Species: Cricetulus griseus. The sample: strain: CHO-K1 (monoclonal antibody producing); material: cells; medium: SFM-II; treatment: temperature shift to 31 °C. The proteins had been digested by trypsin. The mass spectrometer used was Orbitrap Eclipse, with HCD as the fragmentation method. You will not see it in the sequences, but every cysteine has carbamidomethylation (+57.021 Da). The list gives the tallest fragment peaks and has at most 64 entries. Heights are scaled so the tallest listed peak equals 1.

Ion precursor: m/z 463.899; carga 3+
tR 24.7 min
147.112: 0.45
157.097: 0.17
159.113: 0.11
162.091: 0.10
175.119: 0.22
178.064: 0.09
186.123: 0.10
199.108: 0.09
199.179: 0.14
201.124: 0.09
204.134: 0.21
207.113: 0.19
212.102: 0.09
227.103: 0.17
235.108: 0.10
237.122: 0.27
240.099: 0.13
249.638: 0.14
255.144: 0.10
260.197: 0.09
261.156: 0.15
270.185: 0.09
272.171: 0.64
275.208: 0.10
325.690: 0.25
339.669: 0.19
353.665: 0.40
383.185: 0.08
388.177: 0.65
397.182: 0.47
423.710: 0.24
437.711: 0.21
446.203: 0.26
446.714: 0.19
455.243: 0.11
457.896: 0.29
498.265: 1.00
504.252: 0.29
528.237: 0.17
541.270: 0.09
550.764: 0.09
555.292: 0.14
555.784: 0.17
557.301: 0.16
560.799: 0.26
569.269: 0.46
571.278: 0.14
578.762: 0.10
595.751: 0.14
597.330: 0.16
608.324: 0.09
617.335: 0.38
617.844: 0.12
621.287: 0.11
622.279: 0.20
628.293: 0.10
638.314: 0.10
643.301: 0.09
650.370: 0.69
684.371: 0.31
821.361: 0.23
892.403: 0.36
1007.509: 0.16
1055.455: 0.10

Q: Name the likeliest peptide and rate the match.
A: DRAPEHSVPEPR
Estimated probability: 99%

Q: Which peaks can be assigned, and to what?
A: 175.12 y1 | 272.17 y2 | 498.27 y4 | 249.64 y4^2+ | 597.33 y5 | 684.37 y6 | 569.27 b5 | 353.67 b6^2+ | 397.18 b7^2+ | 446.71 b8^2+ | 255.14 y2-NH3 | 212.10 b4-NH3^2+ | 388.18 b7-H2O^2+ | 437.71 b8-H2O^2+ | 550.76 b10-H2O^2+ | 541.27 a5 | 457.90 precursor-H2O^3+